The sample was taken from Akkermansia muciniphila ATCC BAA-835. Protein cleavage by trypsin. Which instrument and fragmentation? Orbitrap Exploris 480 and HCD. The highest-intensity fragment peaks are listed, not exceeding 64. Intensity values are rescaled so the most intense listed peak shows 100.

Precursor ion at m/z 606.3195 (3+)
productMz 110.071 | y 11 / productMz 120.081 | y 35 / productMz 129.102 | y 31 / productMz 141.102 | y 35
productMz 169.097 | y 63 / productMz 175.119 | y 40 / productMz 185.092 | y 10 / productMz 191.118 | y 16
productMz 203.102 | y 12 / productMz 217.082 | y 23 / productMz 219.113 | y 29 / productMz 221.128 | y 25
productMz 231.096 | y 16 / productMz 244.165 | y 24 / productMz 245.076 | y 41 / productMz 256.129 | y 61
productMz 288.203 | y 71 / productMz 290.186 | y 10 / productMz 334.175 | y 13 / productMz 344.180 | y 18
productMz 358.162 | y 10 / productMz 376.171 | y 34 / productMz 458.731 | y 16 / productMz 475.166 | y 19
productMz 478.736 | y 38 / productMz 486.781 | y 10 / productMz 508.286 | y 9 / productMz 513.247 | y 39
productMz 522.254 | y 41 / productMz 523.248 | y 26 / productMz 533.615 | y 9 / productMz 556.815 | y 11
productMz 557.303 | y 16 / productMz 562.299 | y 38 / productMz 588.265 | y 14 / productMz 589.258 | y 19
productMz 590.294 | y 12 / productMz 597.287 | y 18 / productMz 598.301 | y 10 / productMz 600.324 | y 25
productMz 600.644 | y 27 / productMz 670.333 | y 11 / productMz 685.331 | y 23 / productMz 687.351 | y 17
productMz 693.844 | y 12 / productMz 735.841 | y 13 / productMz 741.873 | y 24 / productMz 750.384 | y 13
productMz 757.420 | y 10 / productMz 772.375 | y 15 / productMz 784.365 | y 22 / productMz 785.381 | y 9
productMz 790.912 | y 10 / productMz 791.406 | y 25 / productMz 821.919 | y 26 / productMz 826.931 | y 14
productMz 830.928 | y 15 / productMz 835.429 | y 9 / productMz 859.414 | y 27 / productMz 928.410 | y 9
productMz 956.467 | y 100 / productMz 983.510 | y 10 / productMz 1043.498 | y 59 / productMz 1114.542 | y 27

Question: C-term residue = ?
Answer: Arginine, written R.

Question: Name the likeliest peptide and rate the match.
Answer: FAVIGRQETQPSGRDR, high, 99%

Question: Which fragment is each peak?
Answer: y1 at 175.119, immonium F at 120.081, b2 at 219.113, p-NH3+++ at 600.644, b15++ at 821.919, y9++ at 523.248, p-H2O+++ at 600.324, y14-NH3++ at 791.406, y13-NH3++ at 741.873, y12-NH3++ at 685.331, y6++ at 344.180, y6 at 687.351, y8++ at 458.731, a2 at 191.118, y15-NH3++ at 826.931, y13++ at 750.384, y5 at 590.294, y12++ at 693.844, y6-NH3 at 670.333, y14-H2O++ at 790.912, a3 at 290.186, y15++ at 835.429, y14+++ at 533.615